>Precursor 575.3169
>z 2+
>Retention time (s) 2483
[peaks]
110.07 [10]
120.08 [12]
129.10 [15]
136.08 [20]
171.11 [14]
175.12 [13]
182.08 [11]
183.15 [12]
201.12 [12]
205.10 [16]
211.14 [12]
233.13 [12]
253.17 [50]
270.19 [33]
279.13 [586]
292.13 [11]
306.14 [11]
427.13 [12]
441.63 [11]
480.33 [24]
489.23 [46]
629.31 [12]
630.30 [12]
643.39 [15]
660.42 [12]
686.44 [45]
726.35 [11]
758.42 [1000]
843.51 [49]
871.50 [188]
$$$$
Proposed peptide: LRPLYDIPY
Estimated confidence: 99%
Also possible: none close
Formula: C56H84N12O14
Calculated mass: 1148.6230 Da
Backbone bonds with an ion: 6 of 8
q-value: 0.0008
Protein match: Staphylococcal nuclease domain-containing protein 1 (SND1, Q7KZF4)
Precursor neutral mass: 1148.619 Da
Cleavage: one end was not made by the enzyme
Stretches of unproven order: L1-R2, P3-L4
Identified fragments:
Imm-Y	136.08
y1	182.08
int PL-CO	183.15
int PL	211.14
b2-NH3	253.17
b2	270.19
y2	279.13
b4	480.33
y4-H2O	489.23
b5	643.39
b6	758.42
a7	843.51
b7	871.50

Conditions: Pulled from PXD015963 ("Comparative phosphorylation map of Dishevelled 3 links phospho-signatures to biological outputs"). Organism: Homo sapiens. Recorded for this sample: strain: HEK293T; material: cells, anti-FLAG immunoprecipitate (DVL3 gel band); genotype: FLAG-DVL3 overexpression; treatment: NEK2 co-expression; extract: unenriched digest. Protein cleavage by trypsin. The spectra come from LTQ Orbitrap Elite, and fragmentation was by HCD.